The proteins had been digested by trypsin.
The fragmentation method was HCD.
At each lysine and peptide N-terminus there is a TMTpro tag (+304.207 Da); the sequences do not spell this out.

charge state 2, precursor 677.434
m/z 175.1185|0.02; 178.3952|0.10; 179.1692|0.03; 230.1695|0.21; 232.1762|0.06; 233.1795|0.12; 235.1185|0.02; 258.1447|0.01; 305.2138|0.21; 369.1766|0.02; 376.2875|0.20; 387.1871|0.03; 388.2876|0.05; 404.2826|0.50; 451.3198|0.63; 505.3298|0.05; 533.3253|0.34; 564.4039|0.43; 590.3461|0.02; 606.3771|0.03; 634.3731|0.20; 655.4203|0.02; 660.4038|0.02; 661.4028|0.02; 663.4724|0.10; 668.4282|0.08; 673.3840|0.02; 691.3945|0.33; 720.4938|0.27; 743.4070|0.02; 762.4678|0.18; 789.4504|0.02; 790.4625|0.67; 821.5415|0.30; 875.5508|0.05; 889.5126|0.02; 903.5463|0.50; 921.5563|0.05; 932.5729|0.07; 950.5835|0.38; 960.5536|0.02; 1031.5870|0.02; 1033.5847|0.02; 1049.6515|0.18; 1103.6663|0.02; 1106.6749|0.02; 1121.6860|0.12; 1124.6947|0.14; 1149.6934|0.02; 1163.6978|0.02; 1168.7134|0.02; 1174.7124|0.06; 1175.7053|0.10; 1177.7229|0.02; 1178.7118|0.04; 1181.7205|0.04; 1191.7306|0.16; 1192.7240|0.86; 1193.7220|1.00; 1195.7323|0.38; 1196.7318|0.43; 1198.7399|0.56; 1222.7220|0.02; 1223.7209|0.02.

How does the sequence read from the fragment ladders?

The precursor, m/z 677.434 with charge state 2+, has neutral mass 1352.853 Da.

y fragments, read from the C-terminus, starting with one water and one proton (19.018):
y1 451.3198: +432.3020 = K(+304.21)
y2 564.4039: +113.0841 = L/I
y3 663.4724: +99.0685 = V
y4 720.4938: +57.0214 = G
y5 821.5415: +101.0477 = T
y6 950.5835: +129.0420 = E
Gap between the last y ion and the whole peptide (MH+): 403.28 = V with the terminal +304.21

b series (read from the N-terminus; start 1.007, a proton):
b1 404.2826: +403.2753 = V with the terminal +304.21
b2 533.3253: +129.0427 = E
b3 634.3731: +101.0478 = T
b4 691.3945: +57.0214 = G
b5 790.4625: +99.0680 = V
b6 903.5463: +113.0838 = L/I
From the last b ion to the whole peptide (MH+, less water): 432.30 = K(+304.21)

The assignment is VETGVIK, and calculation gives its mass as 1352.852 Da. Note that the steps do not separate L from I.

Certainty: 99%
Peak identities: 258.14 = internal TGV, 305.21 = whole tag, 376.29 = a1, 387.19 = internal ETGV, 404.28 = b1, 451.32 = y1, 505.33 = a2, 533.33 = b2, 564.40 = y2, 606.38 = a3, 634.37 = b3, 663.47 = y3, 668.43 = prec-H2O²⁺, 673.38 = b4-H2O, 691.39 = b4, 720.49 = y4, 762.47 = a5, 790.46 = b5, 821.54 = y5, 875.55 = a6, 903.55 = b6, 932.57 = y6-H2O, 950.58 = y6